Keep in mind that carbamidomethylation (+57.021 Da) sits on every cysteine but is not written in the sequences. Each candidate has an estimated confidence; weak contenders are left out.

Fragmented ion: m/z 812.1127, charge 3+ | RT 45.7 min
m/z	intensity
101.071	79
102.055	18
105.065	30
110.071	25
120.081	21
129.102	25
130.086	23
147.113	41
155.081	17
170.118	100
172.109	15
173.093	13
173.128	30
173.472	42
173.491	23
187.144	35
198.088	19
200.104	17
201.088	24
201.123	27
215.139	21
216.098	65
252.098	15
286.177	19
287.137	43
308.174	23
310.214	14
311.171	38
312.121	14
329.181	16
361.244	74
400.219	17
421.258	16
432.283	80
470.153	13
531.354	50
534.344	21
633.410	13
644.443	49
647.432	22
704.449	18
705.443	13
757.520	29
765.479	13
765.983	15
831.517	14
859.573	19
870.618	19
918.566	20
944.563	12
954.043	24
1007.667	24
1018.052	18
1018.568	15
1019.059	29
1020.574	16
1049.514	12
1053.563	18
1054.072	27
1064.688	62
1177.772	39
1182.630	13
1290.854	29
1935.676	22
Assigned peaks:
* 147.11 = y(1) +K
* 361.24 = y(2) +K[hydroxyisobutyryl]
* 432.28 = y(3) +A
* 531.35 = y(4) +V
* 644.44 = y(5) +L
* 757.52 = y(6) +L
* 870.62 = y(7) +L
* 1007.67 = y(8) +H
* 1064.69 = y(9) +G
* 1177.77 = y(10) +L
* 1290.85 = y(11) +L
* 831.52 = y(14)++ +DQQ
* 1018.05 = y(17)++ +EED
* 1053.56 = y(18)++ +A
* 201.12 = b(2) +IS
* 329.18 = b(3) +Q
* 400.22 = b(4) +A
* 129.10 = y(1)-H2O
* 130.09 = y(1)-NH3
* 765.48 = y(13)-NH3++
* 311.17 = b(3)-H2O
* 173.13 = a(2)
* 172.11 = internal-QA-CO
* 173.09 = internal-AE-CO
* 198.09 = internal-SQ-H2O
* 200.10 = internal-QA
* 201.09 = internal-AE
* 216.10 = internal-SQ
* 286.18 = internal-AK[hydroxyisobutyryl]
* 287.14 = internal-SQA
* 308.17 = internal-LGH
* 421.26 = internal-LLGH
* 101.07 = Q immonium
* 102.06 = E immonium
* 110.07 = H immonium
* 765.98 = y(13)-NH3++ isotope
* 1054.07 = y(18)++ isotope
Top hit: ISQAEEDDQQLLGHLLLVAK[hydroxyisobutyryl]K
Posterior probability: 90%
Other contenders: nothing close
Modified residues: hydroxyisobutyrylation on K20
Chemical formula: C107H180N28O36
Theoretical neutral mass: 2433.3115 Da
Share of listed intensity explained: 65%
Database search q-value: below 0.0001
Protein match: Adenosine 5'-monophosphoramidase HINT2 (Hint2, Q9D0S9)
Protein positions: 100-120

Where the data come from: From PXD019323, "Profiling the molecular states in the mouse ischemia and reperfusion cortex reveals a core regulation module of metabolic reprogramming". Source species: Mus musculus. The proteins had been digested by trypsin. Spectra were acquired by HCD fragmentation; the instrument was Q Exactive Plus.